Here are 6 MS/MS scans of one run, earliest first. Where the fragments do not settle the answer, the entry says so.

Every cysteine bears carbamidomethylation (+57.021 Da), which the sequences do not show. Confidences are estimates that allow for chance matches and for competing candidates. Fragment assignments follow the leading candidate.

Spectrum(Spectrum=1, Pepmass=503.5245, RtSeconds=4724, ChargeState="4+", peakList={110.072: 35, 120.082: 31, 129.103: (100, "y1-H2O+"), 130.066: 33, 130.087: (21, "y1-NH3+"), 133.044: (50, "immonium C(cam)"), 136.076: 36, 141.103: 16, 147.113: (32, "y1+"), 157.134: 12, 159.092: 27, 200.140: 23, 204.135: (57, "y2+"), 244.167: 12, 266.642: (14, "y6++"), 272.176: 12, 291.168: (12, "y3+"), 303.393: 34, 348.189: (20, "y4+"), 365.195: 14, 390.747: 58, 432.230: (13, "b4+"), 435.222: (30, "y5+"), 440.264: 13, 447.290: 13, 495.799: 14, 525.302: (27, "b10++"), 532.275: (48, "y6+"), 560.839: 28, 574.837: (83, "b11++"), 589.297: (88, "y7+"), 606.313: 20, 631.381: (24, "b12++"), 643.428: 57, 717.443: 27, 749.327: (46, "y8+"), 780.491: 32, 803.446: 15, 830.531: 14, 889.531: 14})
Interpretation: KMTAPGPRPLVLCGPSGSGK as its M+1 isotope 99%
Chemical formula: C86H148N26O25S2 | Backbone bonds with an ion: 11 of 19 | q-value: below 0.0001

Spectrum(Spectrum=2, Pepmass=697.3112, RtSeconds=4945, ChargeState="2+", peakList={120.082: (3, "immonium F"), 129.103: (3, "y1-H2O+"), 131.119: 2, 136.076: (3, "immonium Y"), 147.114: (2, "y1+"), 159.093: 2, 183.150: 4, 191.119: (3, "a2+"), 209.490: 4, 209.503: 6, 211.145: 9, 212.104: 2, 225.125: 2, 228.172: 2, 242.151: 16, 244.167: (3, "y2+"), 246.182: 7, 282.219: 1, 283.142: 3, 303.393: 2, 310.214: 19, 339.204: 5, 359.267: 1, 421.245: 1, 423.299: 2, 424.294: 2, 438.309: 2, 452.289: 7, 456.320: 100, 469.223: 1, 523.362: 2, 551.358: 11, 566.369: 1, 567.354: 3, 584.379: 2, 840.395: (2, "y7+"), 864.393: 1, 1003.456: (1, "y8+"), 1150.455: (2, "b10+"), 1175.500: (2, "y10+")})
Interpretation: AFGDYPAEYNPK and a sodium ion in place of a proton (+21.982 Da), position not fixed by the fragments 40%

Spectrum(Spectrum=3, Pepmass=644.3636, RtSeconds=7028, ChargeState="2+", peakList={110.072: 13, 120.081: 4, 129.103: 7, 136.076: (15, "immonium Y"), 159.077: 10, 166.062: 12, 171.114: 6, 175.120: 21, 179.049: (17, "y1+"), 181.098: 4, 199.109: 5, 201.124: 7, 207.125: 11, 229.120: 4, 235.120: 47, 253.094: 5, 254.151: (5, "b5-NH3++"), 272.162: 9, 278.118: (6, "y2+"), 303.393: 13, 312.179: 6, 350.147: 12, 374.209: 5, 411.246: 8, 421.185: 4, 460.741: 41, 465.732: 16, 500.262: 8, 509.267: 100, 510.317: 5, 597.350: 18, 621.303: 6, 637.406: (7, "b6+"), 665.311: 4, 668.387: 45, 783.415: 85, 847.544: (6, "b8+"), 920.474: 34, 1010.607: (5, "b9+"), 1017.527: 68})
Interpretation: KNPALIPLYVC 75%

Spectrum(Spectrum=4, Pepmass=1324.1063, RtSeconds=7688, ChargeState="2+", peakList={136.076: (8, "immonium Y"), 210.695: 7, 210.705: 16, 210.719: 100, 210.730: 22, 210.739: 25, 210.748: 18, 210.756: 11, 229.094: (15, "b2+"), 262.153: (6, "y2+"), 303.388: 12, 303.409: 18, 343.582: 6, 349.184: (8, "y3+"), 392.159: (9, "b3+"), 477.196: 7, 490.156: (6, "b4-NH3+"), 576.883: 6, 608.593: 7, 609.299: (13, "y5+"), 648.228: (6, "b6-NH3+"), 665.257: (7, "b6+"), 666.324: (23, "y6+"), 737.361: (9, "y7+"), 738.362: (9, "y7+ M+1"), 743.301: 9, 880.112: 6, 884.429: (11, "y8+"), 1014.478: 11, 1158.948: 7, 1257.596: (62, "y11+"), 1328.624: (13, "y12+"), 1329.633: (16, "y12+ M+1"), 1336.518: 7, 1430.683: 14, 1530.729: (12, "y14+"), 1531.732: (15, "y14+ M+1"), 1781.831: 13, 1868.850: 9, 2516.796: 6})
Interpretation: NNYDGTLSSYTTAPFEFAGPYSSR as its M+2 isotope 99%
Chemical formula: C118H165N29O41 | Backbone bonds with an ion: 12 of 23 | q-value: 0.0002

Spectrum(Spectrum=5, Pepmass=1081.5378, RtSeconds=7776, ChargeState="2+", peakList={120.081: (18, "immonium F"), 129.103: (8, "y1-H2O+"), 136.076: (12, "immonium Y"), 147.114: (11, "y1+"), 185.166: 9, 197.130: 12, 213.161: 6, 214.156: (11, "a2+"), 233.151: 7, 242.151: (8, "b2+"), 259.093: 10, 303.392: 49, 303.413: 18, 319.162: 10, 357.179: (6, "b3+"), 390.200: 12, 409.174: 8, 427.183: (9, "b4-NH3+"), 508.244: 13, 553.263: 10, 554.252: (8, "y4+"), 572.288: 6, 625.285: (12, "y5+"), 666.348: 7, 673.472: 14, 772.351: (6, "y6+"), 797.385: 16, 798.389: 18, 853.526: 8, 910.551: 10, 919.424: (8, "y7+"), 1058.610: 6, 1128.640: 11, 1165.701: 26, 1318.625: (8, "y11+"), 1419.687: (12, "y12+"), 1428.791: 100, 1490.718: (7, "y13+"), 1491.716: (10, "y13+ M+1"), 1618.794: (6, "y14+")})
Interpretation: QLDSVQATGTIQFFADYEK as its M+1 isotope 99%
Chemical formula: C97H145N23O33 | Backbone bonds with an ion: 11 of 18 | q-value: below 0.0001

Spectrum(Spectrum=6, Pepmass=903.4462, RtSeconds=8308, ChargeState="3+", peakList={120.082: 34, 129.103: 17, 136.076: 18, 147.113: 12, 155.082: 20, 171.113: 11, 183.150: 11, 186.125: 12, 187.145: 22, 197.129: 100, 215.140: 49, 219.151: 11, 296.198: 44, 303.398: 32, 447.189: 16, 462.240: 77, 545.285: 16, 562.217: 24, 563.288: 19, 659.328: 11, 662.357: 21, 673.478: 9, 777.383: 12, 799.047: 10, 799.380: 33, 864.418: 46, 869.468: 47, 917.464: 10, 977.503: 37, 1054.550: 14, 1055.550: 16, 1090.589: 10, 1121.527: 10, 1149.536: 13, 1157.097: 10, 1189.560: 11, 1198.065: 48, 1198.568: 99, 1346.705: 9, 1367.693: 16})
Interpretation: unknown

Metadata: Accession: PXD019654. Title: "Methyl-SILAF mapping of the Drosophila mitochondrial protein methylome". Taxon: Drosophila melanogaster. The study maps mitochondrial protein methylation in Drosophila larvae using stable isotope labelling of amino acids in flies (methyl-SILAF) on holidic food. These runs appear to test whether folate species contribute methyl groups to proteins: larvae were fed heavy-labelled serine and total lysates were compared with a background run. Larvae grown on holidic food with light or isotope-labelled serine; total larval proteins reduced, alkylated, trypsin-digested, desalted on C18; LC-MS/MS on Q Exactive HF. The sample was digested using trypsin. Note that fragmentation was by HCD.